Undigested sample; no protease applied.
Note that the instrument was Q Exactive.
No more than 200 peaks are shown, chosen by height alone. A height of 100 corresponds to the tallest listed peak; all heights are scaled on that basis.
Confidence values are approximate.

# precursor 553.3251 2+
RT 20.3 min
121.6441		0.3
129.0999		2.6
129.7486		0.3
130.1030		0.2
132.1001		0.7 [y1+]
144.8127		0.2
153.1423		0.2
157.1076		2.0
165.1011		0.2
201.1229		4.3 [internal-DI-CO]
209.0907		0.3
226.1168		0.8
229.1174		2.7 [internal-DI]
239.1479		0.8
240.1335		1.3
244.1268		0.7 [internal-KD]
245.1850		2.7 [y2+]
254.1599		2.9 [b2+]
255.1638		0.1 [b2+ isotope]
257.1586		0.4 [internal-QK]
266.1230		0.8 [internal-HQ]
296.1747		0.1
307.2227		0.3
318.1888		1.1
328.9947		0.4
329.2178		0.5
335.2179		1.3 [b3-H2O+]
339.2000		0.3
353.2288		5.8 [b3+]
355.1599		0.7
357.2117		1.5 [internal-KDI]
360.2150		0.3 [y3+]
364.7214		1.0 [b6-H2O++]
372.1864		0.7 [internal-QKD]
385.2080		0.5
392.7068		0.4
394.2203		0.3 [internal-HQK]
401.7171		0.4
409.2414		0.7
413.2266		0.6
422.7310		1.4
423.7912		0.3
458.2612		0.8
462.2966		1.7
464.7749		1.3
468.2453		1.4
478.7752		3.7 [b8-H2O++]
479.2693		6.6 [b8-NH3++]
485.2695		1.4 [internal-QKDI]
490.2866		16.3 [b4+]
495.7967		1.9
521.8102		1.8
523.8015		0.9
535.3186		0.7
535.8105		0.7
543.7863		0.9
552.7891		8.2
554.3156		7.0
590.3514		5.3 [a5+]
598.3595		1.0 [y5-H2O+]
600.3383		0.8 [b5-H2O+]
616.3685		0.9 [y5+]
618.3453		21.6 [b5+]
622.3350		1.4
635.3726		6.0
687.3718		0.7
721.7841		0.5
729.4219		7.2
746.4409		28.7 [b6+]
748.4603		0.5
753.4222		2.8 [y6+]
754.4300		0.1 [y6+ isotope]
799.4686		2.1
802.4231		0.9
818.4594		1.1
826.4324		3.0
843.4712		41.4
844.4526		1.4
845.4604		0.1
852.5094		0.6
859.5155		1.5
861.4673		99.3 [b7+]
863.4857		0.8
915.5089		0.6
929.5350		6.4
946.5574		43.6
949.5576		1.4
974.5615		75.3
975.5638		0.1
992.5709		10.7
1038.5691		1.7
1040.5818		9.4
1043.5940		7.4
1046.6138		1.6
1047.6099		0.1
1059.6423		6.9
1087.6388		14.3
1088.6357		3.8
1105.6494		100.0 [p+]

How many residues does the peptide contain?
Length: 9 residues.

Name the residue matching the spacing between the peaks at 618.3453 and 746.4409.
For a gap of 128.0956, the match is lysine (K), with residue mass 128.0950.

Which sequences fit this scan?
RPVHQKDIL, 99%

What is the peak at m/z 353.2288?
m/z 353.2288 = b3+; the first 3 residues (RPV), charge 1+.

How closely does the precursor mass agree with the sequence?
The calculated value is m/z 553.3275, and the resulting error is -4.3 ppm.